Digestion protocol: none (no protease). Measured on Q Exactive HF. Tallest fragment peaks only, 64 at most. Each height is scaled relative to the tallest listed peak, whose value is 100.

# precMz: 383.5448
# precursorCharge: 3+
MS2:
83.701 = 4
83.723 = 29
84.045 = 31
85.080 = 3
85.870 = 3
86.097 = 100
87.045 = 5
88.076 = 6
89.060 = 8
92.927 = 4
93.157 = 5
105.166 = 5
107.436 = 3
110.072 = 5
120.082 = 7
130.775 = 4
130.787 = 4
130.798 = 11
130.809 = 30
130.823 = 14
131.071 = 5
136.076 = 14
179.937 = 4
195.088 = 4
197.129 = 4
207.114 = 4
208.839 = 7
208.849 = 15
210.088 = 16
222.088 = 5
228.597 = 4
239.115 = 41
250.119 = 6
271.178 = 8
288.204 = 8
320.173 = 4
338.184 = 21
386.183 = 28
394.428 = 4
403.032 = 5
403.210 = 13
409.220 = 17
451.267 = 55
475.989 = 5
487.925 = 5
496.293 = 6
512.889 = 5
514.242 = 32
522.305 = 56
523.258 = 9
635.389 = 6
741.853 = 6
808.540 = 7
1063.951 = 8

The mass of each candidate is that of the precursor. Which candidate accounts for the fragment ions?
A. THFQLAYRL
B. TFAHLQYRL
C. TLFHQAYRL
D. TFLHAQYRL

Selected: A, THFQLAYRL.

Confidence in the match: very high
Fragment ions:
86.10: imm(L/I)
522.31: y4
451.27: y3
239.12: b2
514.24: b4
84.05: imm(Q-NH3)
386.18: b3
136.08: imm(Y)
271.18: y2-NH3
288.20: y2
120.08: imm(F)
635.39: y5
110.07: imm(H)
320.17: internal YR